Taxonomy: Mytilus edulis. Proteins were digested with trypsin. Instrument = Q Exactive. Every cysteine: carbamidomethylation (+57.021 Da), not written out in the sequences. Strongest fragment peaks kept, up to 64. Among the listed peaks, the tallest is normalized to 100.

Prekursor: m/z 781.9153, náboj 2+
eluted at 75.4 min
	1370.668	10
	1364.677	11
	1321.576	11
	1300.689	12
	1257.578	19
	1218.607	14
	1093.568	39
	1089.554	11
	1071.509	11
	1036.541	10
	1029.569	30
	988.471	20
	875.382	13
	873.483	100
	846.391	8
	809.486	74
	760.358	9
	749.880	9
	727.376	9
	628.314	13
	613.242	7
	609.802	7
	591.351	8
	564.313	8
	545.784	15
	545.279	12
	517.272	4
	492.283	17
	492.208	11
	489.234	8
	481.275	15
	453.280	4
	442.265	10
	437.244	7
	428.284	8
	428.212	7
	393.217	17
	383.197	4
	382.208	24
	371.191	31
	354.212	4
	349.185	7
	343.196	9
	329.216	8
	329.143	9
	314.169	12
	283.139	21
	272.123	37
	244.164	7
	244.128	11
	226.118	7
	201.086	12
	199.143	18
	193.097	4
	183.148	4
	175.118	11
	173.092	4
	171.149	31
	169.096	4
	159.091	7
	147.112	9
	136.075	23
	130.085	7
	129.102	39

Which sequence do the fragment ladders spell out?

The neutral mass is 1561.816 Da for the 2+ precursor at m/z 781.9153.

y series, read from the C-terminus, beginning at water plus a proton (19.018):
y1 147.112: +128.094 = K
y3 393.217: +246.105 = a gap that could be M(+15.99) + V
y4 492.283: +99.066 = V
y5 591.351: +99.068 = V
y ion 873.483: +282.132 = a stretch of undetermined residues
y ion 1036.541: +163.058 = Y
y ion 1093.568: +57.027 = G
y ion 1364.677: +271.109 = a gap that could be D + R
Beyond the last y ion, up to the whole peptide (MH+): 198.15 = possibly V + V

From the N-terminus, the b series, with one proton (1.007) as its origin:
b2 199.143: +198.136 = possibly V + V
b3 314.169: +115.026 = D
b4 371.191: +57.022 = G

The complement of y 1093.568 lies 99.07 from b 371.191: V

These steps get as far as <198.136>DGVGY<282.132>VV<246.105>K, leaving the gaps open.

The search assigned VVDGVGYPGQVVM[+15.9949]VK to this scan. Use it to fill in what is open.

198.136 Da is VV, whose residues add up to 198.137.
282.132 Da is PGQ, whose residues add up to 282.133.
246.105 Da is M[+15.9949]V, whose residues add up to 246.104.
The peptide's calculated mass is 1561.817 Da.

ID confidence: 0.99
Annotated peaks: 129.102 y1-H2O | 130.085 y1-NH3 | 136.075 Y immonium | 147.112 y1 | 171.149 a2 | 199.143 b2 | 272.123 internal VDG | 283.139 internal PGQ | 314.169 b3 | 329.143 internal DGVG | 329.216 y3-CH4SO | 343.196 a4 | 371.191 b4 | 382.208 internal PGQV | 393.217 y3 | 428.284 y4-CH4SO | 437.244 y8^2 | 481.275 internal PGQVV | 492.283 y4 | 591.351 y5 | 628.314 internal PGQVVM[+15.9949] | 809.486 y8-CH4SO | 873.483 y8 | 1029.569 y10-CH4SO | 1036.541 y9 | 1093.568 y10 | 1300.689 y13-CH4SO | 1364.677 y13